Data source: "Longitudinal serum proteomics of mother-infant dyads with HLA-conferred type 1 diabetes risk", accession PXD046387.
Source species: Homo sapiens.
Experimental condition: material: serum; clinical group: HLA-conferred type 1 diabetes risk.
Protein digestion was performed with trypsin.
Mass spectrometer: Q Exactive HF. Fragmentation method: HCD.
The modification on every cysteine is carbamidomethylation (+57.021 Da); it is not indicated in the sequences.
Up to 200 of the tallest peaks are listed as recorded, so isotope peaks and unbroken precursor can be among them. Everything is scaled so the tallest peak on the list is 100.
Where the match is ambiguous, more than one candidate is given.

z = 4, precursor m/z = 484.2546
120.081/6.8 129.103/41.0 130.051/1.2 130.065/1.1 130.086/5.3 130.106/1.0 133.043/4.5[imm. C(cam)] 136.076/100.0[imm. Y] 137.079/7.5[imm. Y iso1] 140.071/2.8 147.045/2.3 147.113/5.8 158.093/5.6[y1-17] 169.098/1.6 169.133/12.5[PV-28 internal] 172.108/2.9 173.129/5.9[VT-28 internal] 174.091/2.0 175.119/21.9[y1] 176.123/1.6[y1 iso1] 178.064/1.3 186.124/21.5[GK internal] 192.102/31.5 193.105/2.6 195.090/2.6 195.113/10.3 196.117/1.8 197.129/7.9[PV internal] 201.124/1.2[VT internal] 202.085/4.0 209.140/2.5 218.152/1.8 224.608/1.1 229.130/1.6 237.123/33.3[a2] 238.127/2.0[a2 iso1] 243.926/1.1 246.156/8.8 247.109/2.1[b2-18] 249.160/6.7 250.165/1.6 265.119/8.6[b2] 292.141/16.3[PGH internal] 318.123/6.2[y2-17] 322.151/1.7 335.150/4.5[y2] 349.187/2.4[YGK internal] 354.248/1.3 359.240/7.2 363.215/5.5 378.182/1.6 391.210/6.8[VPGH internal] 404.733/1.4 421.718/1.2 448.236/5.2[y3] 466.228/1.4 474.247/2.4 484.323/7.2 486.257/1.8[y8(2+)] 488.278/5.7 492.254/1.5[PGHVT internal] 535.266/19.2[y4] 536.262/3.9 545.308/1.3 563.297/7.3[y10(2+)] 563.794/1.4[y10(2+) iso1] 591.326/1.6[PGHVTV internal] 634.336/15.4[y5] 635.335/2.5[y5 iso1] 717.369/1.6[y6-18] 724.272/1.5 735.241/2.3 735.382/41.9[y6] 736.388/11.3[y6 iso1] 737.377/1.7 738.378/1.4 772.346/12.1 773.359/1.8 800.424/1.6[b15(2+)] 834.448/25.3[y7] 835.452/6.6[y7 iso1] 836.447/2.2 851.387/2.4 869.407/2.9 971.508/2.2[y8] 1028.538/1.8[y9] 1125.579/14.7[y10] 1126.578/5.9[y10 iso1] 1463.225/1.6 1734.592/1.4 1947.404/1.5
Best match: YTYGKPVPGHVTVSICR
Match confidence: confident
Chemical formula: C87H136N24O24S; Theoretical neutral mass: 1932.9880 Da; Mass error: +0.7 ppm; Cleavages seen: 11 of 16; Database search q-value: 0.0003; Taxon: Homo sapiens; Measured neutral mass: 1932.989 Da; Residues whose order the peaks leave open: Y1-T2, Y3-V7